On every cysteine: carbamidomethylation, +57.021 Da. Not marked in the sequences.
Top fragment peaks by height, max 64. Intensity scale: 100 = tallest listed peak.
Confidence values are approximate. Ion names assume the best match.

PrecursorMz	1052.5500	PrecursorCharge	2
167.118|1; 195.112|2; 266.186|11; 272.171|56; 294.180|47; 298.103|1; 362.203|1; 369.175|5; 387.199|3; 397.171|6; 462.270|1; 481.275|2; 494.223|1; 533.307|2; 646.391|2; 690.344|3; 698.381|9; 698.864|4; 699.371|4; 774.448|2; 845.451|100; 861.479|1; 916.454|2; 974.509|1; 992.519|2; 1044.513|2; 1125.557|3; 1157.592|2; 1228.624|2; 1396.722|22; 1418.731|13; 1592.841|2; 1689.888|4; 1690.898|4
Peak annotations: y_2 +PR (272.171) | y_3 +D (387.199) | y_6 +PTL (698.381) | y_8 +SM (916.454) | y_9 +Q (1044.513) | y_10 +L (1157.592) | y_11 +A (1228.624) | y_13 +PA (1396.722) | y_13++ (698.864) | y_15 +PV (1592.841) | y_16 +P (1689.888) | y_16++ (845.451) | b_3-NH3 (298.103) | b_4-NH3 (397.171) | b_5-NH3 (494.223) | b_7-NH3 (690.344) | int(PP-CO) (167.118) | int(PP) (195.112) | int(VPP) (294.180) | int(PPVPA) (462.270) | int(PAALQ) (481.275) | int(PPVPAA) (533.307) | y_13++ isotope (699.371) | y_16 isotope (1690.898)
Hits:
- QDAVPPVPAALQSMPTLDPR isolated at M+1 (90%)
Formula: C92H151N25O29S | Theoretical neutral mass: 2102.0830 Da | From protein: Zinc finger CCCH domain-containing protein 4 (ZC3H4, Q9UPT8) | Location: 992-1011 | Species: Homo sapiens | Residues whose order the peaks leave open: Q1-V4, P6-V7, P8-A9, S13-M14, P15-L17, P19-R20

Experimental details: The biological material was derived from Homo sapiens. Sample conditions: strain: K562; material: nuclei; treatment: UV crosslinking; dose: 0.4 J/cm2 UVC; extract: serial poly(A) RNA interactome capture; method: nanoLC-MS/MS Q Exactive Plus, data-dependent; fraction: strong anion exchange pH 11. Protein cleavage by trypsin. Fragmentation method: HCD.